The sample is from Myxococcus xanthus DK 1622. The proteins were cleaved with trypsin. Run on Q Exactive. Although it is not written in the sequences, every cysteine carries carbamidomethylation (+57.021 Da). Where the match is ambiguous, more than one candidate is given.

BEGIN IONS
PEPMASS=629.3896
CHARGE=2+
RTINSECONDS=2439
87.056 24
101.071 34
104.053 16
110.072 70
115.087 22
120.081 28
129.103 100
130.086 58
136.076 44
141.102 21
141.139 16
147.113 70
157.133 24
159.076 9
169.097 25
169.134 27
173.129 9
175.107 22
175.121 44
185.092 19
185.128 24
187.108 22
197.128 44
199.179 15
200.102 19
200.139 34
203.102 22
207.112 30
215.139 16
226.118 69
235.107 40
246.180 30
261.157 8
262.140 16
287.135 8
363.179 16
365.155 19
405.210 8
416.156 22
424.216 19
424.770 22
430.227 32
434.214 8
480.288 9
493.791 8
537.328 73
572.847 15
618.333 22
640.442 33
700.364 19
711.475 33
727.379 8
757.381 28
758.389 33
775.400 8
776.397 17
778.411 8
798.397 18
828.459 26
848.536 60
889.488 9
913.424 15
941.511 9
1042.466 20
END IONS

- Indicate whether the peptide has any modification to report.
  No, none to report.

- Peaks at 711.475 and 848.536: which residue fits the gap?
  Delta = 137.061; match: histidine (H) (residue mass 137.059).

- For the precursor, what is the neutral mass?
  Neutral mass = 2 × (m/z − 1.00728) = 1256.765 Da.

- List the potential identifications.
  LAPQHAPALLVK
Confidence: very high
Not ruled out: none in contention

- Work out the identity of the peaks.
  101.07 -> Q immonium | 110.07 -> H immonium | 129.10 -> y1-H2O | 130.09 -> y1-NH3 | 147.11 -> y1 | 157.13 -> a2 | 185.13 -> b2 | 246.18 -> y2 | 363.18 -> internal-PQH | 424.77 -> y8^2 | 434.21 -> internal-APQH | 480.29 -> y9-NH3^2 | 537.33 -> y10^2 | 572.85 -> y11^2 | 618.33 -> b6 | 640.44 -> y6 | 711.48 -> y7 | 848.54 -> y8

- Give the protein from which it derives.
  Tetratricopeptide repeat protein (MXAN_0021, Q1DGB9), residues 142 to 153.